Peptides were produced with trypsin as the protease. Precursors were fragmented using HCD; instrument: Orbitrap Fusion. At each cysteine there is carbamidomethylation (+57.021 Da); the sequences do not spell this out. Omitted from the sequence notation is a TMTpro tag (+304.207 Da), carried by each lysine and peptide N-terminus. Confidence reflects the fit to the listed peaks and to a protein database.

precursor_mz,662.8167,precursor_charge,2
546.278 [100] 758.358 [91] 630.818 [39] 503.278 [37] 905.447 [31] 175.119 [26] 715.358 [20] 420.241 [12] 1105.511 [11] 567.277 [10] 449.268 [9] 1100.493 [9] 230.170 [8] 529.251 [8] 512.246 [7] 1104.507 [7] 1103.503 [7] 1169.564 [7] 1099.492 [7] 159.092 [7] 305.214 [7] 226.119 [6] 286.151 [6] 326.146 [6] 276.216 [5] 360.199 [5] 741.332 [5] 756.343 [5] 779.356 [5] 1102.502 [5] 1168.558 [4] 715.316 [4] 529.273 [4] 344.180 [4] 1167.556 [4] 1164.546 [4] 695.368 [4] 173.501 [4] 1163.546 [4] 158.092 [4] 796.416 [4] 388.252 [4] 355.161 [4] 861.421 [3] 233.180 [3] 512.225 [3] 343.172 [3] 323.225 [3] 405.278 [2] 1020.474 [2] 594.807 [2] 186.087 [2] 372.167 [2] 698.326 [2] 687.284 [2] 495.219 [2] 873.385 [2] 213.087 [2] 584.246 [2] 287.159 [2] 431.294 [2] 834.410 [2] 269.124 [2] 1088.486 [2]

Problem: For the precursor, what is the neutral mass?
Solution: By the relation M = (m/z − 1.00728) × 2, M is 1323.619 Da.

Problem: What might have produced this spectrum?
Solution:
1. M(ox)DPDWGQR (0.98)

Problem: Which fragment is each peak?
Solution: y1 = 175.119, y3 = 360.199, y4 = 546.278, y6 = 758.358, y7 = 873.385, b2 = 567.277, b4 = 779.356, y1-NH3 = 158.092, y2-NH3 = 286.151, y3-NH3 = 343.172, y4-NH3 = 529.251, y6-NH3 = 741.332, b2-CH4SO = 503.278, b4-CH4SO = 715.358, precursor-CH4SO++ = 630.818, GQ internal = 186.087, DP internal = 213.087, WGQ internal = 372.167, PDWGQ internal = 584.246, Imm-W = 159.092, cleaved tag = 305.214